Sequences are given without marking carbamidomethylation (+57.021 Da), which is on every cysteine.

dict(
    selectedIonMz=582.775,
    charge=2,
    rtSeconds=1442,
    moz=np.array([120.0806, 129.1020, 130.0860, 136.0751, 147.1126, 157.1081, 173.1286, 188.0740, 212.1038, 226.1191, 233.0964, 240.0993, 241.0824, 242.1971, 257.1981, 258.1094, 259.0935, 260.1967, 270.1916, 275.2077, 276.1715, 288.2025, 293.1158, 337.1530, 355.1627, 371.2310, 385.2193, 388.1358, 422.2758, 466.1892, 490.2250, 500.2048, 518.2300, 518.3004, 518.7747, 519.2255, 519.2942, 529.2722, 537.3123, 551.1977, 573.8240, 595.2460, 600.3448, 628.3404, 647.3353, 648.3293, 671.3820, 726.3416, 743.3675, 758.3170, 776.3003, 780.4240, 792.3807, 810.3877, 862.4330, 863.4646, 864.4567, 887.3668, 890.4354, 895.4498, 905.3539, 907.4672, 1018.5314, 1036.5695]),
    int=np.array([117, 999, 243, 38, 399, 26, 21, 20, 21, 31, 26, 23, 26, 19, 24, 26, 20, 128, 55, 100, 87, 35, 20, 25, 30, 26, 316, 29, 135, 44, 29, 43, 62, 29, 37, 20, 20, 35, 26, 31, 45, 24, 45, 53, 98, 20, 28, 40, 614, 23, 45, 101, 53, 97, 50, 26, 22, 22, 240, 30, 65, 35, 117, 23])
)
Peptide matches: {"(-18.01)-EDKYEEEIK": "70%"}
Marked peaks: y1-18 = 129.1020, y1-17 = 130.0860, immonium Y = 136.0751, y1 = 147.1126, y2 = 260.1967, b3-18 = 337.1530, b3 = 355.1627, y3-18 = 371.2310, int. EEE = 388.1358, b4-18 = 500.2048, b4 = 518.2300, int. YEEE = 551.1977, y5 = 647.3353, b6 = 776.3003, y6-18 = 792.3807, y6 = 810.3877, b7 = 905.3539

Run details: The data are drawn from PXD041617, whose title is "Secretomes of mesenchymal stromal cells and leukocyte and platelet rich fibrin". In terms of species, the sample is from Homo sapiens. Recorded for this sample: material: L-PRF conditioned medium; extract: conditioned medium, 3 kDa ultrafiltration. Digestion protease: trypsin. The instrument in this experiment was LTQ Orbitrap Elite; ions were fragmented by HCD.